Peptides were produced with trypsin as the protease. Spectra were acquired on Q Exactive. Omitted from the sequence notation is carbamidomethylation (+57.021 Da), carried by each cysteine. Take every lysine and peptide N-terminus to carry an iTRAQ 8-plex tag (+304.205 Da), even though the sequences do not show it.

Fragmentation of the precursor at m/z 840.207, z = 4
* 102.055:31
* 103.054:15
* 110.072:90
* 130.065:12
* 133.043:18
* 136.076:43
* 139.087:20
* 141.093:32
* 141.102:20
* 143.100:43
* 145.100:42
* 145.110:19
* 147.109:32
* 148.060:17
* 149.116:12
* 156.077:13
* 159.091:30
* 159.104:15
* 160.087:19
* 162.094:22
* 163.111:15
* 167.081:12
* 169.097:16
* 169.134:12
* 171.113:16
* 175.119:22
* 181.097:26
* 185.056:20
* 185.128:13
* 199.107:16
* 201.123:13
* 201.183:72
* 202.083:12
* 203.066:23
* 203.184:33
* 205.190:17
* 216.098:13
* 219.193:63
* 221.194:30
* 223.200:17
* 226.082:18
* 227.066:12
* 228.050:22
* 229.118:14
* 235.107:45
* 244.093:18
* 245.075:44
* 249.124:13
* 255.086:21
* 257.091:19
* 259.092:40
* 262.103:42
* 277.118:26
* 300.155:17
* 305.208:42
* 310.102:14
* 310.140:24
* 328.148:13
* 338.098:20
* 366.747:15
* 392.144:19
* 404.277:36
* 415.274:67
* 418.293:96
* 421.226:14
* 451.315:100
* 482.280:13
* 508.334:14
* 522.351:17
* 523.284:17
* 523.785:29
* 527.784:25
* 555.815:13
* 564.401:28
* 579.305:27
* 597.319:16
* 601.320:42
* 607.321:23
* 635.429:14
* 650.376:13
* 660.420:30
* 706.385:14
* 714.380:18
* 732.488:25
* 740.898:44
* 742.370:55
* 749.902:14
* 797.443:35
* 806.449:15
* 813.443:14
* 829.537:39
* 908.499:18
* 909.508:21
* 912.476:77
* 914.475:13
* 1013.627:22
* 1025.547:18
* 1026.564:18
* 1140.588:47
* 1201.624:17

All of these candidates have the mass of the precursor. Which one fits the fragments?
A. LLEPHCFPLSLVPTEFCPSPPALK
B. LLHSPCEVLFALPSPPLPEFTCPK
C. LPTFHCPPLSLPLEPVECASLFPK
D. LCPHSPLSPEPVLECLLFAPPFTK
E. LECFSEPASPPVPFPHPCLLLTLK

Option A. How many b and y ions match? 16 for A, 2 for B, 3 for C, 2 for D and 4 for E.

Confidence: 99%
Annotated peaks: y1 451.315 | b1 418.293 | imm(H) 110.072 | y5 2+ 415.274 | b10-H2O 2+ 740.898 | b7 2+ 601.320 | y5 829.537 | b11-H2O 2+ 797.443 | imm(E) 102.055 | b3 660.420 | y2 564.401 | b6 2+ 527.784 | y4 732.488 | int PTE-H2O 310.140 | y7 1013.627 | imm(C(cam)) 133.043 | b7 1201.624 | y4 2+ 366.747 | b11 2+ 806.449 | y3 635.429 | b10 2+ 749.902 | b9 2+ 706.385 | int PTE 328.148